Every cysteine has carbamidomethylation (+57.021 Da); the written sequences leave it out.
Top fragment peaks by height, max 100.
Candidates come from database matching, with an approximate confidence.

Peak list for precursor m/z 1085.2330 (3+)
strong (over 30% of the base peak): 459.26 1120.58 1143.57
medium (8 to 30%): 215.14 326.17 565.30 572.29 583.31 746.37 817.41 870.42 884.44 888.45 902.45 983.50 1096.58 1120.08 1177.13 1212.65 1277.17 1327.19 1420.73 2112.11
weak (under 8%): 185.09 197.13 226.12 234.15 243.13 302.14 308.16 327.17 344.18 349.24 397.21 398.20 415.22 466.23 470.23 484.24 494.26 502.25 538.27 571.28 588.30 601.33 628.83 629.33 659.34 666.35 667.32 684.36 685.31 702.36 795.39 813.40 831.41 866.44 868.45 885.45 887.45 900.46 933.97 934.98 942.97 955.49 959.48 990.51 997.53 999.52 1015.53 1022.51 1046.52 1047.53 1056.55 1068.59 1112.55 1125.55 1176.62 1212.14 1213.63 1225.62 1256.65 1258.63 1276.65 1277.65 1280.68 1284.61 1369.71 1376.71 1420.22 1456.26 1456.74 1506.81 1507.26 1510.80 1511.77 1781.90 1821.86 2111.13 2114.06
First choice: ELTASVTEAIPVSRDWELLPSAAASAEPQSK [99%]
Modifications: none
Formula: C142H229N37O50
Calculated monoisotopic mass: 3252.6514 Da
Share of listed intensity explained: 72%
Bonds covered: 22 of 30
Protein's organism: Homo sapiens
Precursor neutral mass: 3252.677 Da
Marked peaks: 1143.57 [y_12]; 1120.58 [y_21++ isotope]; 459.26 [y_4]; 1120.08 [y_21++]; 572.29 [y_12++]; 1327.19 [y_25++]; 746.37 [y_7]; 1212.65 [y_23++ isotope]; 884.44 [b_9-H2O]; 1177.13 [y_22++ isotope]; 817.41 [y_8]; 888.45 [y_9]; 902.45 [b_9]; 583.31 [b_6-H2O]; 215.14 [a_2]; 326.17 [b_3-H2O]; 1256.65 [y_13]; 999.52 [b_18++]; 942.97 [b_17++]; 484.24 [b_5-H2O]; 397.21 [b_4-H2O]; 243.13 [b_2]; 1015.53 [b_10]; 659.34 [y_6]; 1047.53 [b_19-NH3++]; 1046.52 [y_11]; 1212.14 [y_23++]; 997.53 [b_10-H2O]; 1176.62 [y_22++]; 2111.13 [b_19]; 327.17 [PSAA internal]; 226.12 [PQ internal]; 959.48 [y_10]; 588.30 [y_5]; 344.18 [b_3]; 601.33 [b_6]; 813.40 [b_8-H2O]; 1376.71 [y_26++]; 684.36 [b_7-H2O]; 415.22 [b_4]; 234.15 [y_2]; 398.20 [PSAAA internal]; 990.51 [b_18-H2O++]; 629.33 [y_13++ isotope]; 302.14 [TEA internal]; 702.36 [b_7]; 900.46 [y_17++]; 185.09 [PS internal]; 197.13 [PV internal]; 502.25 [b_5]; 831.41 [b_8]; 1781.90 [y_17-H2O]; 1280.68 [b_13-H2O]; 628.83 [y_13++]; 1125.55 [y_12-H2O]; 933.97 [b_17-H2O++]; 1276.65 [y_24++]; 571.28 [y_5-NH3]

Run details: This sample is of Homo sapiens origin. The sample: extract: whole proteome; method: triplex SILAC (light/medium/heavy), basic reversed-phase fractionation, Q Exactive; silac mix: light DMSO, medium lenalidomide 1 uM, heavy lenalidomide 10 uM; fraction: 13. Digestion enzyme: trypsin. MS/MS fragmentation: HCD.